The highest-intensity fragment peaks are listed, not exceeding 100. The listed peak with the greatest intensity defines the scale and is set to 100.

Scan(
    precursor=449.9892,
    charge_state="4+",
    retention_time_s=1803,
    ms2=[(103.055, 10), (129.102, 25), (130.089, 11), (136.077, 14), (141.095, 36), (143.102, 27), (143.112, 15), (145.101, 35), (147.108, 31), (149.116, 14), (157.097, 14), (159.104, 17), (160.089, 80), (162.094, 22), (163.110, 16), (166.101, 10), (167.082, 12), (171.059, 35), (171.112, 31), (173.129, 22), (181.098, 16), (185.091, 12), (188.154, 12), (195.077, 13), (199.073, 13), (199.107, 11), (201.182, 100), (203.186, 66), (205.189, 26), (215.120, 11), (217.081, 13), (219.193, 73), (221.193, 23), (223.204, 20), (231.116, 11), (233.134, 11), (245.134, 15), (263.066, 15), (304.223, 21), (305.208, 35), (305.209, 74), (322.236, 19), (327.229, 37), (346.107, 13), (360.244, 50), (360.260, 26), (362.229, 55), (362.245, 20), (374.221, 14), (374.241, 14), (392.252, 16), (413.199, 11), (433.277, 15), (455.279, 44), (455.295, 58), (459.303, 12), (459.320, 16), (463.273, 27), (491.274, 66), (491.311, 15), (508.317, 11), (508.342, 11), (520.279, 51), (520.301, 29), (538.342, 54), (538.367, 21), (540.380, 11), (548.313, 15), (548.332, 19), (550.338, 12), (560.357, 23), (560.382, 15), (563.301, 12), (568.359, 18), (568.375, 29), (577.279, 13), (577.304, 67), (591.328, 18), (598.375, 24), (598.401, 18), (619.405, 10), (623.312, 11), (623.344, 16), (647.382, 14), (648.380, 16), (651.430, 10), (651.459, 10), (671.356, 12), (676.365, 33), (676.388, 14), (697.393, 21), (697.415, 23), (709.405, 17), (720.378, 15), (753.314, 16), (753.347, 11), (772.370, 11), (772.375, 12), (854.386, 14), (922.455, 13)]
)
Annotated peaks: 598.375 y2 +FK(+304.21), 362.229 b1 +(+304.21)-G, 491.274 b2 +E, 753.347 b4 +M(+15.99)D, 854.386 b5 +T, 463.273 a2, 305.209 whole tag
Putative peptide: (+304.21)-GEM(+15.99)DTFPTFK(+304.21) (fairly high)
PTMs: an iTRAQ 8-plex tag on the N-terminus, oxidation on M3 and an iTRAQ 8-plex tag on K10
Chemical formula: C67[13C]14H125N17[15N]2O24S
Mass error: +0.1 ppm
Share of listed intensity explained: 11%
Bonds covered: 5 of 9
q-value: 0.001
Protein's organism: Mus musculus
Neutral mass: 1795.928 Da
Stretches of unproven order: M3-D4, F6-T8, F9-K10

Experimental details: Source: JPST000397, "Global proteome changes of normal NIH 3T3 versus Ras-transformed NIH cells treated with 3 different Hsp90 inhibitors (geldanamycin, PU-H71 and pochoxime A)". Material from Mus musculus was analysed. Recorded for this sample: material: cultured fibroblast cells; time: 24 h treatment; medium: DMEM with 10% fetal bovine serum; mixed in run: normal NIH-3T3 and Ras-transformed NIH-3T3 cells treated with vehicle (DMSO), geldanamycin, PU-H71 or pochoxime A. Digestion: trypsin. Mass spectrometer used: TripleTOF 5600.